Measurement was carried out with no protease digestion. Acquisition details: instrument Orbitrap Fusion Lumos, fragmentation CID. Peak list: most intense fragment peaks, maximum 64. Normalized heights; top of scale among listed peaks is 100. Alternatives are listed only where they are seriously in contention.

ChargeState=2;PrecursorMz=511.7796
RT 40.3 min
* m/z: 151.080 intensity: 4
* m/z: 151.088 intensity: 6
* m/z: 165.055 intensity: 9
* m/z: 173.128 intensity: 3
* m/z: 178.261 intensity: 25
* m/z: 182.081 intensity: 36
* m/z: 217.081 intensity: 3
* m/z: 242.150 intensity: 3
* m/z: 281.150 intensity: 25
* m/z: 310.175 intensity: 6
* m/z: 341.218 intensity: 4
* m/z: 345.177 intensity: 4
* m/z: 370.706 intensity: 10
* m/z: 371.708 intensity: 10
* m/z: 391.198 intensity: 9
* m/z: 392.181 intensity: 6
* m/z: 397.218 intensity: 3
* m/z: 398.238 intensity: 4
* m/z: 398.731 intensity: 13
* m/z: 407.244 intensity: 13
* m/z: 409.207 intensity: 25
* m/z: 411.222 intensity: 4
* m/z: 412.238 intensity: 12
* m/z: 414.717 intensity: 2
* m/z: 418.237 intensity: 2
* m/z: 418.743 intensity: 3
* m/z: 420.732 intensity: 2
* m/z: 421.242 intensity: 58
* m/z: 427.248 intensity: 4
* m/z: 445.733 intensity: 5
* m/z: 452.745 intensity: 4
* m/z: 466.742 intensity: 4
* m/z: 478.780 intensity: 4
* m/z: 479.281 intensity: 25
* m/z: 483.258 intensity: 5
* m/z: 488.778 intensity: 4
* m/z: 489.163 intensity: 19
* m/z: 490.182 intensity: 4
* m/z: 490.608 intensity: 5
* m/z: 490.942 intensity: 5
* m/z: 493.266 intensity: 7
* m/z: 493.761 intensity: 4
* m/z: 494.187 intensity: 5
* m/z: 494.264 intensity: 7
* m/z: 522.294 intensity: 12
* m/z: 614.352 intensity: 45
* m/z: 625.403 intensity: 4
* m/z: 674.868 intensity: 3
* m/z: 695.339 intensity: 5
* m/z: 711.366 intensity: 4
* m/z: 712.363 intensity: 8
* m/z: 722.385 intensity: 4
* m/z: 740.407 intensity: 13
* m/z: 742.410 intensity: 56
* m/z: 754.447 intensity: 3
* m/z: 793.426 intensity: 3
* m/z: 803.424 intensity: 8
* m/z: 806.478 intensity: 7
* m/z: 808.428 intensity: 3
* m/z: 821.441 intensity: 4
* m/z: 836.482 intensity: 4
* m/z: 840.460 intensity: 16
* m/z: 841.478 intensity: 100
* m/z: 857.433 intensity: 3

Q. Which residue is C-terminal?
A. Tyrosine, symbol Y.

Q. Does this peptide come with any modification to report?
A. Negative.

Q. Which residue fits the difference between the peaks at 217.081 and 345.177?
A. The difference is 128.096, which corresponds to lysine (K), residue mass 128.095.

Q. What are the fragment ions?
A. y1 at 182.081; y2 at 281.150; y3 at 409.207; y4 at 522.294; y7 at 806.478; b2 at 217.081; b3 at 345.177; b6 at 614.352; b7 at 742.410; b7 2+ at 371.708; b8 at 841.478; b8 2+ at 421.242; y3-H2O at 391.198; y3-NH3 at 392.181; b5-H2O at 483.258; b8-H2O 2+ at 412.238; internal IQ at 242.150; internal VIQ at 341.218; internal GVIQ at 398.238

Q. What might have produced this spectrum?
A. SEKGVIQVY
Probability correct: 99%

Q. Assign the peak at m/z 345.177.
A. The ion b3 accounts for m/z 345.177: the first 3 residues (SEK), charge 1+.

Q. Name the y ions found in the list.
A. y1, y2, y3, y4 and y7.

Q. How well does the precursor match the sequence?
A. The m/z calculates to 511.7795, so the error is +0.2 ppm.